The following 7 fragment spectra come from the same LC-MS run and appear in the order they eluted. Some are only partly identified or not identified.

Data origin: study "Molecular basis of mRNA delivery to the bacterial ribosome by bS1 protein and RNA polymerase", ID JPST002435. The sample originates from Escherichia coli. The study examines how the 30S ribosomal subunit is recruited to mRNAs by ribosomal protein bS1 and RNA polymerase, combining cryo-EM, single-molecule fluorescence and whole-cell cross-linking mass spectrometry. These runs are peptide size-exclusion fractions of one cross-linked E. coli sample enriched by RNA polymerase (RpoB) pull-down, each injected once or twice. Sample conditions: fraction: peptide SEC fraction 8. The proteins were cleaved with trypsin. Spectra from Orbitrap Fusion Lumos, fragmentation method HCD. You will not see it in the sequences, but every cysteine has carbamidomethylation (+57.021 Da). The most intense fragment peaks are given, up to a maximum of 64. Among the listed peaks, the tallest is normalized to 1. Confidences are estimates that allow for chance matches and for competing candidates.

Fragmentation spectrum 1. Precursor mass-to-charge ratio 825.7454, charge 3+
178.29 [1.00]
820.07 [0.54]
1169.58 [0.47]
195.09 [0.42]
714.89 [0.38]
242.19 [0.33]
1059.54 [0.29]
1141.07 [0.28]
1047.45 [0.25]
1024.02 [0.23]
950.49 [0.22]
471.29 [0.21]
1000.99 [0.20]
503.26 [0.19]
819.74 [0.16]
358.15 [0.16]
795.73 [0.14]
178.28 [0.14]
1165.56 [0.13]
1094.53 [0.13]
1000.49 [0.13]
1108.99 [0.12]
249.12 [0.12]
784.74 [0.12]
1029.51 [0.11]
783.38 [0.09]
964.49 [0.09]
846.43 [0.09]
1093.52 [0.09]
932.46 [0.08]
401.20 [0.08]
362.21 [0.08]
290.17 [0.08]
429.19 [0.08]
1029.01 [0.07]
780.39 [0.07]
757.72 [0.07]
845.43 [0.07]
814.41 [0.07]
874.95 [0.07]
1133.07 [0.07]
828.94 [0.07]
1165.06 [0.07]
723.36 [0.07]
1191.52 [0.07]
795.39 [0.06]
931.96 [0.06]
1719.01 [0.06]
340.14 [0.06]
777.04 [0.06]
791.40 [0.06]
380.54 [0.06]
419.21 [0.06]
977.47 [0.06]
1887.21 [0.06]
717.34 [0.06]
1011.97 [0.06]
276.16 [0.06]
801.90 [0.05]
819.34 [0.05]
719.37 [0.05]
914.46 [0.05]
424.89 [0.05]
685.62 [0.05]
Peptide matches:
1) HGYAFNELDLGKREPVTEEE[Methyl]K (confidence 75%)
2) HGYAFNELDLGKREPVTEE[Methyl]EK (confidence 15%)
The doubt is over which residue is modified.
Fragment matches, assuming the first:
y2	290.17
y3	419.21
y7	845.43
y12 2+	714.89
y14 2+	828.94
y16 2+	950.49
y17 2+	1024.02
y18 2+	1059.54
y19 2+	1141.07
y20 2+	1169.58
b2	195.09
b3	358.15
b4	429.19
b7	819.34
b9	1047.45
b17 2+	964.49
b18 2+	1029.01
b19 2+	1093.52
b20 2+	1165.06
y3-H2O	401.20
b3-H2O	340.14
p-H2O 3+	819.74
p-NH3 3+	820.07
b18 2+ M+1	1029.51
b20 2+ M+1	1165.56

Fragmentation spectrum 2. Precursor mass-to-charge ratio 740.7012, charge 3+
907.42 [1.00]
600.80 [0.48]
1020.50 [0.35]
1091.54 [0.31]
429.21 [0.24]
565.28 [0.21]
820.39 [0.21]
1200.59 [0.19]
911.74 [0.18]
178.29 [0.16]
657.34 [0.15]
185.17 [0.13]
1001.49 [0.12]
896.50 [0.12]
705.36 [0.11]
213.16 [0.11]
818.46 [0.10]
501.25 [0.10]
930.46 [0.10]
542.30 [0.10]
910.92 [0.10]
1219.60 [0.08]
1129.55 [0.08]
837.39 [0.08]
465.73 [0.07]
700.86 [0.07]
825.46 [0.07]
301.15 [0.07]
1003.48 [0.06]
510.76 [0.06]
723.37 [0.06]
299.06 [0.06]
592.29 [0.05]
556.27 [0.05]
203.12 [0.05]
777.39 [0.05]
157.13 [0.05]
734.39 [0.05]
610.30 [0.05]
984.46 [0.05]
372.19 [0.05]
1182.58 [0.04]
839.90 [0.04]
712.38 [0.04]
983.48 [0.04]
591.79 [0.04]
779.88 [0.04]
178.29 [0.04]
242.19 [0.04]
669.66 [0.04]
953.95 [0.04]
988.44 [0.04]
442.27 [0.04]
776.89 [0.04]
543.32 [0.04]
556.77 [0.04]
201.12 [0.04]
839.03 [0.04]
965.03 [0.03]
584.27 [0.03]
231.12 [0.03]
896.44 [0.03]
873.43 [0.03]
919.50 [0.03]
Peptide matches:
1) VIGTATSENGAQAISDYLGAN[Ammonia-loss]GK (confidence 70%)
Fragment matches:
y3	301.15
y4	372.19
y5	429.21
y6	542.30
y7	705.36
y8	820.39
y9	907.42
y10	1020.50
y10 2+	510.76
y11	1091.54
y12	1219.60
y12 2+	610.30
b2	213.16
b5	442.27
b6	543.32
b9	873.43
b10	930.46
b11	1001.49
b12	1129.55
b13	1200.59
y10-NH3	1003.48
b11-H2O	983.48
b11-NH3	984.46
b13-H2O	1182.58
a2	185.17
a3	242.19
int(IS)	201.12

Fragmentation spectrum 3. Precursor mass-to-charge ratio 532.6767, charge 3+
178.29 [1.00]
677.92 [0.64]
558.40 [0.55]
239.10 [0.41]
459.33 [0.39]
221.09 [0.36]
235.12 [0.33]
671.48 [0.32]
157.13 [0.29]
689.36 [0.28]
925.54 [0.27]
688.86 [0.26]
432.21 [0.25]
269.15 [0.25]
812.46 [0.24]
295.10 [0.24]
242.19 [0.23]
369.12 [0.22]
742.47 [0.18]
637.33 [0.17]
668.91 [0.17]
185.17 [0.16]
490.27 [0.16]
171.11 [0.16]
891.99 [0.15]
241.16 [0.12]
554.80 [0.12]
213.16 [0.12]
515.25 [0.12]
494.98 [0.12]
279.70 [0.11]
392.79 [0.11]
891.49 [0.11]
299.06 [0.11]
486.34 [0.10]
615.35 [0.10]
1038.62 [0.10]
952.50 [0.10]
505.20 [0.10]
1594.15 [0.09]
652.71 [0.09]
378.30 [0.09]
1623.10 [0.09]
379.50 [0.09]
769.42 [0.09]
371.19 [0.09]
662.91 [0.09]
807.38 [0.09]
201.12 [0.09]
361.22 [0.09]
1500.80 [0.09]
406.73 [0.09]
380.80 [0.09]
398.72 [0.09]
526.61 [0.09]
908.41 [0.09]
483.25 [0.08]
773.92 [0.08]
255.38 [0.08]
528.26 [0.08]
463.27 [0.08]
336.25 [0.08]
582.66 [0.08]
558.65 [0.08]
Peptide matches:
1) LKENLE[Methyl]ALLVALKK (confidence 20%)
2) LKE[Methyl]NLEALLVALKK (confidence 20%)
The doubt is over which residue is modified.
Fragment matches, assuming the first:
y4	459.33
y5	558.40
y5 2+	279.70
y6	671.48
y6 2+	336.25
y7 2+	392.79
y12 2+	677.92
y13 3+	494.98
b2	242.19
b7	812.46
b7 2+	406.73
b8	925.54
b8 2+	463.27
b9	1038.62
y12-H2O 2+	668.91
int(NLE[Methyl])	371.19

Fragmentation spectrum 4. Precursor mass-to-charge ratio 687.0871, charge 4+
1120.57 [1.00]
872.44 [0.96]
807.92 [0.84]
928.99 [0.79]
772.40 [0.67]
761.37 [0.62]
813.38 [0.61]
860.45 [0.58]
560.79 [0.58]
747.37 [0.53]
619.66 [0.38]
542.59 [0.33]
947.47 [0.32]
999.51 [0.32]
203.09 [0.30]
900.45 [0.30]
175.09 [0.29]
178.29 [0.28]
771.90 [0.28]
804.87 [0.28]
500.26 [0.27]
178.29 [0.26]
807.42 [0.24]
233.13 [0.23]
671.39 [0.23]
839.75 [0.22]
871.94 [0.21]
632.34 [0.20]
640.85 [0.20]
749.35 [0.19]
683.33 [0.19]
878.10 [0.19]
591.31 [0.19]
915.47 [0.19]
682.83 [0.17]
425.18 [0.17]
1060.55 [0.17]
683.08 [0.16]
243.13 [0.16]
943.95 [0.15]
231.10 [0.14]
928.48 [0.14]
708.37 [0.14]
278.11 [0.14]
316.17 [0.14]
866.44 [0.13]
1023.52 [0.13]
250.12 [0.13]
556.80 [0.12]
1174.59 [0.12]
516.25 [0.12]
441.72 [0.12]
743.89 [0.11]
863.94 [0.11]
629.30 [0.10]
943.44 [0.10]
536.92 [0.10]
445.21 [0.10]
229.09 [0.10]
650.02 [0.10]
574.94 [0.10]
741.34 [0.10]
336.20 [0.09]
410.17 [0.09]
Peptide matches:
1) NNDTVHDFTKDPIQPYIDGE[Methyl]WVK (confidence 35%)
Fragment matches:
y5	632.34
y6	747.37
y7	860.45
y8	1023.52
y9	1120.57
y9 2+	560.79
y21 3+	839.75
b2	229.09
b13 2+	749.35
b14 2+	813.38
b14 3+	542.59
b15 3+	574.94
b16 2+	943.44
b16 3+	629.30
b14-NH3 2+	804.87
p-NH3 4+	682.83
p-NH3 4+ M+1	683.08
p-NH3 4+ M+2	683.33
b16 2+ M+1	943.95

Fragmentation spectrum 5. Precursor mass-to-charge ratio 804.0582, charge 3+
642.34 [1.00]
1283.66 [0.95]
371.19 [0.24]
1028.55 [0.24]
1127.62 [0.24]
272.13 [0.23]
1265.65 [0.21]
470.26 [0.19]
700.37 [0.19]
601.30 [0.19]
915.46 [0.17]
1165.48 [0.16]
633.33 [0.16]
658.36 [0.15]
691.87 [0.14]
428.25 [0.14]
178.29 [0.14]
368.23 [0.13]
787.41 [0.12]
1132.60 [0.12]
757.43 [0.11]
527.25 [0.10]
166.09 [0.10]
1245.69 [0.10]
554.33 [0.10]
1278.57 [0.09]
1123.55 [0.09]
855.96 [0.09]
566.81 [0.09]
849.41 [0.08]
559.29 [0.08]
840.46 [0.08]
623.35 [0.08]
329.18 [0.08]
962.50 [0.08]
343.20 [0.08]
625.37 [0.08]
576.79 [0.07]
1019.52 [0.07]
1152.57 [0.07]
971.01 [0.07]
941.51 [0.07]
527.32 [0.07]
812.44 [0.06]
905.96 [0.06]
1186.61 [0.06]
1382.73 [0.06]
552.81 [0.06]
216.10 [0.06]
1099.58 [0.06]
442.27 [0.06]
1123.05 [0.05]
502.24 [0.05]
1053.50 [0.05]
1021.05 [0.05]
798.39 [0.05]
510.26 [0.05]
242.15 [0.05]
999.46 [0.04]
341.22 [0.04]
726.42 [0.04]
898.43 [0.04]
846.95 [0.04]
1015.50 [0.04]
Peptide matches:
1) VKNELSQYGILPEEWGGESQF (confidence 85%)
Elemental formula: C109H160N26O36
Fragment matches:
y1	166.09
y10	1165.48
y11	1278.57
b8	962.50
b9	1019.52
b9 2+	510.26
b10	1132.60
b10 2+	566.81
b11	1245.69
b11 2+	623.35
b18 2+	1015.50
b20 2+	1123.05
p-NH3 3+	798.39
b20 2+ M+1	1123.55

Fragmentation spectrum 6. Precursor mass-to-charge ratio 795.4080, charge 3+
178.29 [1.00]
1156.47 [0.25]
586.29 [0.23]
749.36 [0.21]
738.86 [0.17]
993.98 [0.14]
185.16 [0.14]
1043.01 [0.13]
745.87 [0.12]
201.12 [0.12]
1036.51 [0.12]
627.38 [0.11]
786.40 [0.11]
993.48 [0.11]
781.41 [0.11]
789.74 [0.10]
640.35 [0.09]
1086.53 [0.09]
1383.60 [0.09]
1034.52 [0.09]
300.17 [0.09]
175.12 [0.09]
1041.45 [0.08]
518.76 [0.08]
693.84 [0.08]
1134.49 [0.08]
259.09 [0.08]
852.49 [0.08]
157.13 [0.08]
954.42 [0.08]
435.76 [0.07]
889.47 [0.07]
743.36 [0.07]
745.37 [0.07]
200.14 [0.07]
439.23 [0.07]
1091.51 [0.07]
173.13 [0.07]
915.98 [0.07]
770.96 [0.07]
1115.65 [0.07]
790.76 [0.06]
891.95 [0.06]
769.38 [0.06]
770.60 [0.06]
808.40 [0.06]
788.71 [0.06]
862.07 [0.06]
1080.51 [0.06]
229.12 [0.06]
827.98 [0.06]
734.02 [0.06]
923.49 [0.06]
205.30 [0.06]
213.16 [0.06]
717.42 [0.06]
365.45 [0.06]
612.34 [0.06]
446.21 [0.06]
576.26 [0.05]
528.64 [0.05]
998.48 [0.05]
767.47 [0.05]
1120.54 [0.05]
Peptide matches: no peptide assigned

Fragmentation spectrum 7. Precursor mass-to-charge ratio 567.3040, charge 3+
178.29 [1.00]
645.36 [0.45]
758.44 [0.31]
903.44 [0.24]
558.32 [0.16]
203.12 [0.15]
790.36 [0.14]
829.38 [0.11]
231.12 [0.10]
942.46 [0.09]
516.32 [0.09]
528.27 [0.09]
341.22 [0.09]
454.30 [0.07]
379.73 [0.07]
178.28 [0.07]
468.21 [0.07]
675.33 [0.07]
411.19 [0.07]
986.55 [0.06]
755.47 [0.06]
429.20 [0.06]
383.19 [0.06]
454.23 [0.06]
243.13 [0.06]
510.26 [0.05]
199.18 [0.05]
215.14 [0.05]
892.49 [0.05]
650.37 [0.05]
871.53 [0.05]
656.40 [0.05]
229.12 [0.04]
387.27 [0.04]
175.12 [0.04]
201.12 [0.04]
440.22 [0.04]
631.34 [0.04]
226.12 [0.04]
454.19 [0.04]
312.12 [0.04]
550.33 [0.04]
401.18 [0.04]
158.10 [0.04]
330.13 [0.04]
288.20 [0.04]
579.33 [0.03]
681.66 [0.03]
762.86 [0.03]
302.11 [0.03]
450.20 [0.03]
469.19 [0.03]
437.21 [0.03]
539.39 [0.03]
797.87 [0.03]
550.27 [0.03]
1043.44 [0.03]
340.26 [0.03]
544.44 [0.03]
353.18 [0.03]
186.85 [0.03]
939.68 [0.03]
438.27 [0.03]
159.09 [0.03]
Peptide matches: unassigned